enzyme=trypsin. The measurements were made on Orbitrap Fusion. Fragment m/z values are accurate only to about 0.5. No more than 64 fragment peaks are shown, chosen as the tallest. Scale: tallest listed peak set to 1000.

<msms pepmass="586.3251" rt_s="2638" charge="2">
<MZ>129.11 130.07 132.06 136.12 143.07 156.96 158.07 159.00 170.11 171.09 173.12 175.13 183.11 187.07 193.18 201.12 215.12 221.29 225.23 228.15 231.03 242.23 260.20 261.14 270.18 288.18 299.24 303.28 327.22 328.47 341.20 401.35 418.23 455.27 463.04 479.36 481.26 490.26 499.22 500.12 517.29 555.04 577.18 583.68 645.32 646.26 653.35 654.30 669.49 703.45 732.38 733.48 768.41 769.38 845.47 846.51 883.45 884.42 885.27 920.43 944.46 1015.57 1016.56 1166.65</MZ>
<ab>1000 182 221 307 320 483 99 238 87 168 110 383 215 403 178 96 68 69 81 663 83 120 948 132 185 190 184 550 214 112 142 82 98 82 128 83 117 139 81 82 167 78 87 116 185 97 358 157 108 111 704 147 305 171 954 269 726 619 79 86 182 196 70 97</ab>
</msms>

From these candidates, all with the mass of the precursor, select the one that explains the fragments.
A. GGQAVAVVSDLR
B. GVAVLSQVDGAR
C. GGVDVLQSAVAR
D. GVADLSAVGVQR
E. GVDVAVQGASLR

Best fit: B

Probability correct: 0.99
Matched peaks: 175.13 = y1, 303.28 = y3, 418.23 = y4, 517.29 = y5, 645.32 = y6, 732.38 = y7, 845.47 = y8, 944.46 = y9, 1015.57 = y10, 228.15 = b3, 327.22 = b4, 129.11 = a2, 299.24 = a4, 646.26 = y6 iso1, 733.48 = y7 iso1, 846.51 = y8 iso1, 1016.56 = y10 iso1